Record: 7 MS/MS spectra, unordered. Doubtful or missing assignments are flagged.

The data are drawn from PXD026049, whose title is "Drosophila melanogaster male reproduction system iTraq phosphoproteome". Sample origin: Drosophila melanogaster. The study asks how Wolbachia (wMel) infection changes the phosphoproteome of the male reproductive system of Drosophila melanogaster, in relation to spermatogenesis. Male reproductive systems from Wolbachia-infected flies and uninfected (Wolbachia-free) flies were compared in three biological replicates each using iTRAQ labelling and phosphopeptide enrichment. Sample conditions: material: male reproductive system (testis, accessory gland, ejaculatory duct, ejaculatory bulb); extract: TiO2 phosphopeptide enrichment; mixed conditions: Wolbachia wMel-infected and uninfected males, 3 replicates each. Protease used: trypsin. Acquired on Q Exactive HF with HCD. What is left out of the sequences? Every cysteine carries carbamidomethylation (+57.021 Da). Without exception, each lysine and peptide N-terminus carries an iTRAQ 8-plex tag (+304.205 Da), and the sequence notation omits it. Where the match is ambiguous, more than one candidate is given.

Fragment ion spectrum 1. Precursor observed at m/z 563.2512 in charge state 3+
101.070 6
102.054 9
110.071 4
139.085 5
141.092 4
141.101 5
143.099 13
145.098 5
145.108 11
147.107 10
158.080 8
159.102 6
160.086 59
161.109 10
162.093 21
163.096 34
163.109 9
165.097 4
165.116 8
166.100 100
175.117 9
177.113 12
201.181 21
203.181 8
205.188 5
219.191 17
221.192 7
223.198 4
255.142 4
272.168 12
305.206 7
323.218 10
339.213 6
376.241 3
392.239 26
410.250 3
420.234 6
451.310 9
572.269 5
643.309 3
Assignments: 102.054: E immonium; 175.117: y1; 255.142: y2-NH3; 272.168: y2; 572.269: y5; 643.309: y6
Top candidate: ISDT[+79.9663]EDAGNEPR - 0.45; else IS[+79.9663]DTEDAGNEPR - 0.40
These differ only in where the modification sits.

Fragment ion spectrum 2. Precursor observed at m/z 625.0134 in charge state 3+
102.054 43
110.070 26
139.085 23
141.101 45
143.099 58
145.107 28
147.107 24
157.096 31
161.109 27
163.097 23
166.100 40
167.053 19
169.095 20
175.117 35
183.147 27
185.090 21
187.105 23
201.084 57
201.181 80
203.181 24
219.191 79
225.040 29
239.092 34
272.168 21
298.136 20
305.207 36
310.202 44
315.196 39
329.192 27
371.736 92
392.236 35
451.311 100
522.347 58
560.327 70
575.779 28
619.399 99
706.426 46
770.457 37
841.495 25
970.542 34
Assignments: 102.054: E immonium; 305.207: intact tag; 310.202: y3(2+); 392.236: b1; 451.311: y1; 522.347: y2; 560.327: b3-H3PO4; 619.399: y3; 706.426: y4; 770.457: b5-H3PO4; 841.495: b6-H3PO4; 970.542: b7-H3PO4
Top candidate: SVS[+79.9663]PIAEVSPAK - 0.99
Theoretical neutral mass: 1872.0219 Da
Order taken from the database: V2-V8

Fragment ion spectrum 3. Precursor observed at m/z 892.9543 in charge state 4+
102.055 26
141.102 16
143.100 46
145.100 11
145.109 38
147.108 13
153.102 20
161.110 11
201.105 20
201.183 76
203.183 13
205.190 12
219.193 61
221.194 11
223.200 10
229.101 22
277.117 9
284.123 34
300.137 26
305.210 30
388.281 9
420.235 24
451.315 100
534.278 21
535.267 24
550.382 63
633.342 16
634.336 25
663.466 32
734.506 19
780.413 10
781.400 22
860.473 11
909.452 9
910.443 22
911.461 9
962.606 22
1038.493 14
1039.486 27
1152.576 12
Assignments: 102.055: E immonium; 284.123: internal-PAD; 300.137: internal-PMA; 305.210: intact tag; 451.315: y1; 534.278: b2; 550.382: y2; 633.342: b3; 663.466: y3; 734.506: y4; 780.413: b4; 909.452: b5; 962.606: y6; 1038.493: b6; 1152.576: y16(2+)
Top candidate: NDVFEELNES[+79.9663]GEGSKPADPMALVK - 0.50; else NDVFEELNESGEGS[+79.9663]KPADPMALVK - 0.40
These differ only in where the modification sits.

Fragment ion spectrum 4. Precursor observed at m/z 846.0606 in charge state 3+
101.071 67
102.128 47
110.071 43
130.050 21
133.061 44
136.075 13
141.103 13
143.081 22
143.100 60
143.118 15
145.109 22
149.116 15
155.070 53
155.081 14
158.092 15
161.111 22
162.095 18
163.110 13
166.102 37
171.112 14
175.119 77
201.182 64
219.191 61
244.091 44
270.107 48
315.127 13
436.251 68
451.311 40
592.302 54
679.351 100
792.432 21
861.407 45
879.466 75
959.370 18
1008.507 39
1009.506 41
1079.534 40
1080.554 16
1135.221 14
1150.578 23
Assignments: 101.071: Q immonium; 158.092: y1-NH3; 175.119: y1; 270.107: internal-PDG; 315.127: internal-DQA; 436.251: b1; 592.302: b3-H3PO4; 679.351: y6; 792.432: y7; 861.407: b6-H3PO4; 879.466: y8; 959.370: b6; 1008.507: y9; 1009.506: y9 13C; 1079.534: y10; 1150.578: y11
Top candidate: MSS[+79.9663]PDGLDQAAAESLGNSFVR - 0.85; else MS[+79.9663]SPDGLDQAAAESLGNSFVR - 0.15
These differ only in where the modification sits.
Theoretical neutral mass: 2535.1619 Da
Order taken from the database: S2-G6, L7-A10, G16-V20

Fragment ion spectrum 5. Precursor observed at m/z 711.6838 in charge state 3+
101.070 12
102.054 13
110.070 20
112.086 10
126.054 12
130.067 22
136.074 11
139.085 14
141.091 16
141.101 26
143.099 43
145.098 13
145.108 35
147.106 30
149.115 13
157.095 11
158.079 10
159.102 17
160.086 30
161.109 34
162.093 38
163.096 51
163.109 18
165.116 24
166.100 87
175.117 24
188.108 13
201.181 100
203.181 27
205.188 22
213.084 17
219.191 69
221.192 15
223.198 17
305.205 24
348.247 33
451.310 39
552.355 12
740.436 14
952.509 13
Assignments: 112.086: R-NH3 immonium; 451.310: y1; 552.355: y2; 740.436: y4; 952.509: y6
Top candidate: SRSVS[+79.9663]S[+79.9663]LPDSTTK - 0.30; else S[+79.9663]RSVSS[+79.9663]LPDSTTK - 0.15; else SRS[+79.9663]VSS[+79.9663]LPDSTTK - 0.15; else S[+79.9663]RSVS[+79.9663]SLPDSTTK - 0.10
These differ only in where the modification sits.

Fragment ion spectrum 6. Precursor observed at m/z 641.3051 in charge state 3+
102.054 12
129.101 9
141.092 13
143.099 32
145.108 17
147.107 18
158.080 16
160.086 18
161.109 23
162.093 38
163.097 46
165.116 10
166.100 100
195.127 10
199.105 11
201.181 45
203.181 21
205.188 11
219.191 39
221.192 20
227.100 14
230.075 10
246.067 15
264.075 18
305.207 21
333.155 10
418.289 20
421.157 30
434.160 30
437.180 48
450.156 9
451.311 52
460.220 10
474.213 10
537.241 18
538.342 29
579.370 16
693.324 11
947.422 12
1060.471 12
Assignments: 102.054: E immonium; 418.289: b1; 451.311: y1; 538.342: y2; 1060.471: b8-H3PO4
Top candidate: INDDGDS[+79.9663]GPESK - 0.85; else INDDGDSGPES[+79.9663]K - 0.05
These differ only in where the modification sits.
Theoretical neutral mass: 1920.8927 Da
Order taken from the database: N2-E10

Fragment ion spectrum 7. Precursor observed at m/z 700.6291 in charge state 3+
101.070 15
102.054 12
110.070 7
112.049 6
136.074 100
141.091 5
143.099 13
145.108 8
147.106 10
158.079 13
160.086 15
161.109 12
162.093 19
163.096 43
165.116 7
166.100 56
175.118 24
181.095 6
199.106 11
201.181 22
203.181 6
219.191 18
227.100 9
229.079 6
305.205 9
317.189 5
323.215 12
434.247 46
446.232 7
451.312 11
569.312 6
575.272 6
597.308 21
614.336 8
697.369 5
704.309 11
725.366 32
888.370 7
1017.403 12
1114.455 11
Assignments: 101.070: Q immonium; 102.054: E immonium; 136.074: Y immonium; 175.118: y1; 199.106: internal-PE-CO; 227.100: internal-PE; 317.189: y3; 434.247: b1; 446.232: y4; 569.312: a2; 575.272: y5; 597.308: b2; 697.369: a3; 704.309: y6; 725.366: b3; 888.370: y8-H3PO4; 1017.403: y9-H3PO4; 1114.455: y10-H3PO4
Top candidate: EYQYPES[+79.9663]DEEEAAR - 0.75; else EYQY[+79.9663]PESDEEEAAR - 0.20
These differ only in where the modification sits.